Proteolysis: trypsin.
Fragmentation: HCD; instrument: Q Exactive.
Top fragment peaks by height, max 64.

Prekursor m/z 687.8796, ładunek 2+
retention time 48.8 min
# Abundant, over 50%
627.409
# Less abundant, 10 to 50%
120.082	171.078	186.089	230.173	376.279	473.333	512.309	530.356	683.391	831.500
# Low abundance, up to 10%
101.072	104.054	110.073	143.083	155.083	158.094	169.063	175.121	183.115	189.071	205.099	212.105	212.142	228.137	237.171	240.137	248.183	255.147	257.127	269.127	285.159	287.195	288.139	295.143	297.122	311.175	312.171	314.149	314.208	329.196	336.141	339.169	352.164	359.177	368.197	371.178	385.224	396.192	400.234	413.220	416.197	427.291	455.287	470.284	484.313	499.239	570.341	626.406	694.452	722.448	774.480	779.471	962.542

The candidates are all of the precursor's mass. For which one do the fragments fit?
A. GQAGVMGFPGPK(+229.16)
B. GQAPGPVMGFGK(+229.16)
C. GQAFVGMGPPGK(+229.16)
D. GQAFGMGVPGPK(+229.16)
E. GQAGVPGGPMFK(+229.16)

A

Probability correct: 99%
Labelled peaks: immonium Q = 101.07, immonium M = 104.05, immonium F = 120.08, PG internal = 155.08, a2 = 158.09, b2-NH3 = 169.06, b2 = 186.09, MG internal = 189.07, GF internal = 205.10, AGV internal = 228.14, tag ion = 230.17, b3 = 257.13, GVM internal = 288.14, b4-NH3 = 297.12, b4 = 314.15, MGF internal = 336.14, AGVM internal = 359.18, y1 = 376.28, a5 = 385.22, b5-NH3 = 396.19, b5 = 413.22, y2 = 473.33, y3 = 530.36, y4 = 627.41, y5 = 774.48, y6 = 831.50, y7 = 962.54